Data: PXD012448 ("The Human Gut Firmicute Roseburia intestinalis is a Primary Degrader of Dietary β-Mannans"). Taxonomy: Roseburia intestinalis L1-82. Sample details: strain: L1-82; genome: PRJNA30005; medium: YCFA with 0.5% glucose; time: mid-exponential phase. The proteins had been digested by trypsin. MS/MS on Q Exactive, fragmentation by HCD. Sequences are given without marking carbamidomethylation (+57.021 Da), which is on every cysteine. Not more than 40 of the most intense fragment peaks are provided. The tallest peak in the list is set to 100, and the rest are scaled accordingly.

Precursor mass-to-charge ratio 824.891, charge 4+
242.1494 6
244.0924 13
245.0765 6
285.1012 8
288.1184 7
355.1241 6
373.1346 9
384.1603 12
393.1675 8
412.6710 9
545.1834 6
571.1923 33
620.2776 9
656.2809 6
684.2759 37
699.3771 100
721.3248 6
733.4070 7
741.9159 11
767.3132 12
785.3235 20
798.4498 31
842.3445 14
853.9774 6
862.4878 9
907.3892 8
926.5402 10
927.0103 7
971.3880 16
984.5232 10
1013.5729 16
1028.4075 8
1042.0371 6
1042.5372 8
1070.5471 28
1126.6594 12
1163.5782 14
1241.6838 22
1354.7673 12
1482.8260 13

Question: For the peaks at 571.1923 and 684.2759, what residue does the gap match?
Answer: A residue mass of 113.0841, that of leucine or isoleucine (L/I), matches the observed gap of 113.0836.

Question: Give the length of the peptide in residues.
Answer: Residue count: 30.

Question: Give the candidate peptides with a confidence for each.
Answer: HM[+15.9949]GDNLTGEGEGDDEQIQIDLSKVPANIER, probability 99%

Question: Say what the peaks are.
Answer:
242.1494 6 QI internal
244.0924 13 GEG internal
245.0765 6 DE internal
285.1012 8 b2
288.1184 7 TGE internal
355.1241 6 DEQ-H2O internal
373.1346 9 DEQ internal
384.1603 12 b7-H2O^2
393.1675 8 b7^2
412.6710 9 b8-H2O^2
545.1834 6 ?
571.1923 33 b5
620.2776 9 b6-CH4SO
656.2809 6 a6
684.2759 37 b6
699.3771 100 y6
721.3248 6 b7-CH4SO
733.4070 7 y13-NH3^2
741.9159 11 y13^2
767.3132 12 b7-H2O
785.3235 20 b7
798.4498 31 y7
842.3445 14 b8
853.9774 6 y15-NH3^2
862.4878 9 y15^2
907.3892 8 b9-CH4SO
926.5402 10 y8
927.0103 7 y16^2
971.3880 16 b9
984.5232 10 y17^2
1013.5729 16 y9
1028.4075 8 b10
1042.0371 6 y18^2
1042.5372 8 y18^2+i
1070.5471 28 y19^2
1126.6594 12 y10
1163.5782 14 y21^2
1241.6838 22 y11
1354.7673 12 y12
1482.8260 13 y13

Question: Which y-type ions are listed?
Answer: y6, y7, y8, y9, y10, y11, y12, y13, y15, y16, y17, y18, y19 and y21.

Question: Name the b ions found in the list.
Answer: b2, b5, b6, b7, b8, b9 and b10.

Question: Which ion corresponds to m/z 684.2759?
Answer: The peak at m/z 684.2759 belongs to b6, i.e. the first 6 residues (HMGDNL), charge 1+.